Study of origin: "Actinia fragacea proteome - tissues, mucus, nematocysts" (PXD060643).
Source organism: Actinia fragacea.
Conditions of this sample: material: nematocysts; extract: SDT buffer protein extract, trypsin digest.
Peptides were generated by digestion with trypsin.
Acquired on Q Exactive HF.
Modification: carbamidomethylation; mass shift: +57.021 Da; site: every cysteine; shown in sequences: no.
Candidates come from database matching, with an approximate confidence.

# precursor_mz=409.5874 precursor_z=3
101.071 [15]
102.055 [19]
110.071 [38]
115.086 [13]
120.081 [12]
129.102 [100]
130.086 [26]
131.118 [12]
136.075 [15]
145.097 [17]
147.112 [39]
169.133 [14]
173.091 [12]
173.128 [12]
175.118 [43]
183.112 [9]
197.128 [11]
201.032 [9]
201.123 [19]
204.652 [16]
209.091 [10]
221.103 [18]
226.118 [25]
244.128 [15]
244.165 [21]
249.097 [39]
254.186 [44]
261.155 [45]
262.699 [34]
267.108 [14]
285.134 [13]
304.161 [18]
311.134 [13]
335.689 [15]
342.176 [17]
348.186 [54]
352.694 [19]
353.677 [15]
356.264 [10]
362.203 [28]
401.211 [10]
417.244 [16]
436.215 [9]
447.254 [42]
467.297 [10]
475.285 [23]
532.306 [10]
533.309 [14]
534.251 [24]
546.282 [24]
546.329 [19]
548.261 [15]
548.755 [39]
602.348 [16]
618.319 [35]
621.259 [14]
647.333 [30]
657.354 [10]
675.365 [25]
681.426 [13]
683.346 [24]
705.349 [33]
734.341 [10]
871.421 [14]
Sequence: KKVPVEVVSNK (confident)
Mods: none
Chemical formula: C55H99N15O16
Calculated monoisotopic mass: 1225.7394 Da
Precursor mass error: +0.8 ppm
Cleavages seen: 8 of 10
Measured neutral mass: 1225.740 Da
Order not shown by the fragments: P4-V5
Ion assignments: 102.06 imm(E); 129.10 b(2)²⁺; 130.09 y(1)-NH3; 147.11 y(1); 244.13 y(2)-NH3; 261.16 y(2); 348.19 y(3); 356.26 b(3); 447.25 y(4); 475.29 b(9)-NH3²⁺; 532.31 b(10)-NH3²⁺; 546.33 y(5); 657.35 y(6)-H2O; 675.37 y(6); 681.43 b(6)